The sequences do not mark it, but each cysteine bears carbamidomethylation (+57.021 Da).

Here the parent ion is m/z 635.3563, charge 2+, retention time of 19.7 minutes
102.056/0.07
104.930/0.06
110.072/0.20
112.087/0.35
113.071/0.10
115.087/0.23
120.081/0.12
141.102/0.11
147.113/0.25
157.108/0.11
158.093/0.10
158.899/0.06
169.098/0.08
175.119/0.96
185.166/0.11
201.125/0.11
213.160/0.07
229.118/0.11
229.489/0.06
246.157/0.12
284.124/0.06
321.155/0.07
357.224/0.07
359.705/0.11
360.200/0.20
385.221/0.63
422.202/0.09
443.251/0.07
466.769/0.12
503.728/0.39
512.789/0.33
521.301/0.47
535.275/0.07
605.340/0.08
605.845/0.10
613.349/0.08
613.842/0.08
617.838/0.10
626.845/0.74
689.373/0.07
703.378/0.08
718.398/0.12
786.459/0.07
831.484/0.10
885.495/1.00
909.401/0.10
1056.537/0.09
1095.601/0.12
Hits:
#1 VERPVHITYR (99%)
Mods: none; Formula: C57H92N18O15; Theoretical neutral mass: 1268.6990 Da; Error: -0.7 ppm; Backbone bonds with an ion: 7 of 9; Protein: SufBD protein (Pden_3967, A1B939); Protein positions: 173-182; Observed mass: 1268.698 Da; Order not fixed by the main ion series: V1-E2, P4-V5
Assignments: [(102.056, "Imm-E"), (110.072, "Imm-H"), (112.087, "Imm-R-NH3"), (157.108, "y1-H2O"), (158.093, "y1-NH3"), (175.119, "y1"), (201.125, "a2"), (229.118, "b2"), (321.155, "y2-NH3"), (357.224, "a3"), (359.705, "b6²⁺"), (385.221, "b3"), (422.202, "y3-NH3"), (443.251, "y7²⁺"), (466.769, "b8²⁺"), (512.789, "y8-NH3²⁺"), (521.301, "y8²⁺"), (626.845, "precursor-NH3²⁺"), (689.373, "y5"), (718.398, "b6"), (831.484, "b7"), (885.495, "y7"), (1095.601, "b9")]

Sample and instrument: Species sampled: Paracoccus denitrificans PD1222. Recorded for this sample: strain: PD1222; material: cells; time: mid-exponential phase; extract: SDS lysate, tryptic peptides (SP3). Proteolysis was carried out with trypsin. Acquisition was done on Q Exactive.